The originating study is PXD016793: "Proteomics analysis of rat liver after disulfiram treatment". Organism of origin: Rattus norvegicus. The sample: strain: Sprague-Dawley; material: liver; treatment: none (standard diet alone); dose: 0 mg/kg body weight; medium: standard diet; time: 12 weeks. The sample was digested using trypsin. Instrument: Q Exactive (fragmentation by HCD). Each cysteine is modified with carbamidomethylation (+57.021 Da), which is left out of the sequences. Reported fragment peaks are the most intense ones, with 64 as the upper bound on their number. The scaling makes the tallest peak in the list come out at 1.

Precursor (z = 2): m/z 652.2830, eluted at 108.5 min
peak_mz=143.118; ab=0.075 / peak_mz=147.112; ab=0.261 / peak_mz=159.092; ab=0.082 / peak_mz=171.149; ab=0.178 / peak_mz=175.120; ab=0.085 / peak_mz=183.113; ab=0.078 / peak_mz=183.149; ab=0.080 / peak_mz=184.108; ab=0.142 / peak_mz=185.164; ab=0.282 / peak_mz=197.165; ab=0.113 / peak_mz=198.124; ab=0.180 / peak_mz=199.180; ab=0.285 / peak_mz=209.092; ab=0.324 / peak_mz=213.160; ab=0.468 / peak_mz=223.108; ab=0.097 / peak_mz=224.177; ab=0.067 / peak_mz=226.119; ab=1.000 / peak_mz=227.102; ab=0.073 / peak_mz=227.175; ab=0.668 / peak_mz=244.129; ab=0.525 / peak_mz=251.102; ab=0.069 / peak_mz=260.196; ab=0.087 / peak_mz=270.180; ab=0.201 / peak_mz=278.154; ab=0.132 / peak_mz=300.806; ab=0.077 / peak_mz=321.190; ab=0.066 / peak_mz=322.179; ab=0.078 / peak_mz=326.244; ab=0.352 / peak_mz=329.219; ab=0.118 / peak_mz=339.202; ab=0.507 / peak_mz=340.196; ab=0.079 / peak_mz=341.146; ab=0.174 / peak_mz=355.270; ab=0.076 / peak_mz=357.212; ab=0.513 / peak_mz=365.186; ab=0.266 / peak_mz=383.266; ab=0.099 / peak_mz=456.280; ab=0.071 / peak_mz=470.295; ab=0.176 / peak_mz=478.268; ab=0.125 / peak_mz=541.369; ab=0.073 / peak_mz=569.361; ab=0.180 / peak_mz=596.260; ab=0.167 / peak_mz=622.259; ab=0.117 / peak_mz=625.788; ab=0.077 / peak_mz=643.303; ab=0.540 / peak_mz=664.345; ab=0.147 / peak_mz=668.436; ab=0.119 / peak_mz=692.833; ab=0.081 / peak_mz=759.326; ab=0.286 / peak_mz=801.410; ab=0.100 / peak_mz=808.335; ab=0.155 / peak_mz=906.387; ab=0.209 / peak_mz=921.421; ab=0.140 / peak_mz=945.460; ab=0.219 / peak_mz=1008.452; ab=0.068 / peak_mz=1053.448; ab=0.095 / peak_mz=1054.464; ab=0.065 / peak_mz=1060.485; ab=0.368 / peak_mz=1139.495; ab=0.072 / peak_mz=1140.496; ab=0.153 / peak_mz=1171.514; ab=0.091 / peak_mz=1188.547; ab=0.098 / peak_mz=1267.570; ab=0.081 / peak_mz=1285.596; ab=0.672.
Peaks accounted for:
175.120 y1 +R
596.260 y5
759.326 y6 +Y
906.387 y7 +F
1053.448 y8 +F
1140.496 y9 +S
251.102 b2 +YS
223.108 a2
Suggested sequence: YSFFYGCGFR (prob. 0.90)
Molecular formula: C63H78N14O15S
Intensity explained: 9%
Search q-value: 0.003
Neutral mass: 1302.551 Da
Order not shown by the fragments: G6-F9